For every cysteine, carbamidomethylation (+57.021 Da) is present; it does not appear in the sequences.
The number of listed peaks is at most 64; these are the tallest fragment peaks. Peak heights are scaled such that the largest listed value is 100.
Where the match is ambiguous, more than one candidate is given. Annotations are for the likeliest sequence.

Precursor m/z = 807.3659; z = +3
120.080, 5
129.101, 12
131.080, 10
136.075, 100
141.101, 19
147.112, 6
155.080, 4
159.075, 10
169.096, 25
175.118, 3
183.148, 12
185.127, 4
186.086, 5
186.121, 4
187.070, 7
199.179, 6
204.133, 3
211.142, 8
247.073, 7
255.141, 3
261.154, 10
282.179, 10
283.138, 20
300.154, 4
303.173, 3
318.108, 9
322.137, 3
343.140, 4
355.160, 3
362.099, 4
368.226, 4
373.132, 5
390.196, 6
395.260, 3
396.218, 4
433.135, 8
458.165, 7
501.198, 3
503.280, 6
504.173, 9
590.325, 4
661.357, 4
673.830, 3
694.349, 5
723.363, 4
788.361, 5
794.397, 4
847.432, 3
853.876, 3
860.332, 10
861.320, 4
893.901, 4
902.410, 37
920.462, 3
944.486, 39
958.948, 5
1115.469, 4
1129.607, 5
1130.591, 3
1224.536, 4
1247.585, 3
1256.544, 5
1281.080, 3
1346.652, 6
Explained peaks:
  944.486 y9
  902.410 y17++
  282.179 internal-ALP
  159.075 a2
  504.173 b5
  318.108 b3
  433.135 b4
  187.070 b2
  458.165 internal-PMND
  503.280 y5
  1346.652 y13
  1129.607 y11
  788.361 y15++
  958.948 y18++
  300.154 internal-DAL
  661.357 y7
  362.099 internal-DMD
  590.325 y6
  343.140 internal-PMN
  893.901 y17-NH3++
  673.830 y13++
  175.118 y1
  853.876 y16++
  303.173 y3
  847.432 y8
Possible identities:
- ADMDALPMNDGCGKPWASTVAGR	99%
Modifications: only the fixed ones; Elemental formula: C100H158N30O34S3; Precursor error: +1.6 ppm; Bond coverage: 16 of 22; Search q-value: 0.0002; Measured neutral mass: 2419.076 Da

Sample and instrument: Sample details: organism: human gut metagenome; material: feces (ex vivo cultured gut microbiota). Enzymatic digestion was performed using trypsin. The peptide ions were fragmented by HCD; the mass spectrometer was Orbitrap Exploris 480.